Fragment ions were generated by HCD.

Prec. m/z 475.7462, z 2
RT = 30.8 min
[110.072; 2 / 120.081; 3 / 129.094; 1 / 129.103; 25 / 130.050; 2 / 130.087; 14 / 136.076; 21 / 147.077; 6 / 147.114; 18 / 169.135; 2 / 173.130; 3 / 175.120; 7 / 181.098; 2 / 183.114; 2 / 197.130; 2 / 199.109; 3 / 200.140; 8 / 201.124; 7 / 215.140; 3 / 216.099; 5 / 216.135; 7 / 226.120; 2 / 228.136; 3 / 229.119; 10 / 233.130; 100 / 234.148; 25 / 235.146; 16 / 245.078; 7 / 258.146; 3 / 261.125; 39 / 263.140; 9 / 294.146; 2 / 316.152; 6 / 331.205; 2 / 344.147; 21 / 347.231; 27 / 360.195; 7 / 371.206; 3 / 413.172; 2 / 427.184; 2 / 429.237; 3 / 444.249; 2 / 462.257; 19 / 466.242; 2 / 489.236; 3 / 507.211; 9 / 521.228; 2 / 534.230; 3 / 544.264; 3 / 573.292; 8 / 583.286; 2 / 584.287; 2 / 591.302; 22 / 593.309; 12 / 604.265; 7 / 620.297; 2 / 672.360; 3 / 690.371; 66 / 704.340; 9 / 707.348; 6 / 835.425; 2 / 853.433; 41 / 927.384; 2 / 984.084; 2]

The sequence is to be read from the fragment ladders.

Charge 2+ and m/z 475.7462 put the neutral mass of the precursor at 949.478 Da.

For the y series, read from the C-terminus and start from water plus a proton (19.018):
y1 147.114: +128.096 = K
y2 234.148: +87.034 = S
y3 347.231: +113.083 = L/I
y4 462.257: +115.026 = D
y5 591.302: +129.045 = E
y6 690.371: +99.069 = V
y7 853.433: +163.062 = Y
Beyond the last y ion, up to the whole peptide (MH+): 97.05 = P

b ladder, read from the N-terminal end, beginning with a proton (1.007):
b2 261.125: +260.118 = a gap (could be L/I + M(+15.99), or P + Y, in either order)
b3 360.195: +99.070 = V
b4 489.236: +129.041 = E
b5 604.265: +115.029 = D
Gap from the last b ion to MH+ - H2O: 328.21 = an unassigned stretch

The peptide that matches is PYVEDLSK, with a calculated mass of 949.476 Da. Note that the steps do not separate L from I.

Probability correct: 0.99
Ions assigned: 147.11 y1 | 234.15 y2 | 347.23 y3 | 462.26 y4 | 591.30 y5 | 690.37 y6 | 853.43 y7 | 261.13 b2 | 360.20 b3 | 489.24 b4 | 604.27 b5 | 129.10 y1-H2O | 130.09 y1-NH3 | 216.14 y2-H2O | 444.25 y4-H2O | 573.29 y5-H2O | 672.36 y6-H2O | 835.43 y7-H2O | 233.13 a2 | 173.13 int(LS-CO) | 183.11 int(LS-H2O) | 201.12 int(LS) | 229.12 int(VE) | 235.15 int(YV-CO) | 245.08 int(ED) | 263.14 int(YV) | 316.15 int(DLS) | 344.15 int(VED) | 507.21 int(YVED) | 136.08 immonium Y